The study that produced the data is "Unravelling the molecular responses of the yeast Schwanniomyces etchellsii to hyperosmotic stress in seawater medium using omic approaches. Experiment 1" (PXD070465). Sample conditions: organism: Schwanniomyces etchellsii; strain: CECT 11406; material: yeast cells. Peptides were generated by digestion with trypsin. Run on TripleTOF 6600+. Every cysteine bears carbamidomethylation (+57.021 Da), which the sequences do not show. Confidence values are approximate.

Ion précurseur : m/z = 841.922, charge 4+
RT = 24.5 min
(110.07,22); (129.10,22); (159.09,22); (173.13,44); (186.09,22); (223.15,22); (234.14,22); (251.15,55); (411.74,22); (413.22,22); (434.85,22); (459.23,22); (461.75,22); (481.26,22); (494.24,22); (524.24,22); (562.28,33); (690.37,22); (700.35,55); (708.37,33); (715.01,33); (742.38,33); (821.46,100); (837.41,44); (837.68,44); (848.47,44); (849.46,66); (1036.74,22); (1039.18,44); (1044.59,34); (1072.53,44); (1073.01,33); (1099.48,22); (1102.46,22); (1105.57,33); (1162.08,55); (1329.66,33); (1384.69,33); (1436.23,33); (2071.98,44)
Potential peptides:
1. HLNETLITNSVATEKDVDGFDRYNVGELSK (prob. 90%)
Molecular formula: C145H230N40O52
Matched intensity: 42%
Bond coverage: 9 of 29
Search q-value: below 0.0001
Neutral mass: 3363.659 Da
Peaks accounted for: 110.07 imm H | 129.10 y1-H2O+ | 251.15 b2+ | 461.75 b8++ | 494.24 b4+ | 562.28 b10++ | 708.37 b6+ | 715.01 y19+++ | 821.46 b7+ | 837.41 parent-H2O++++ | 837.68 parent-NH3++++ | 1105.57 b10-H2O+ | 1384.69 y12+ | 1436.23 y26++ | 2071.98 y18+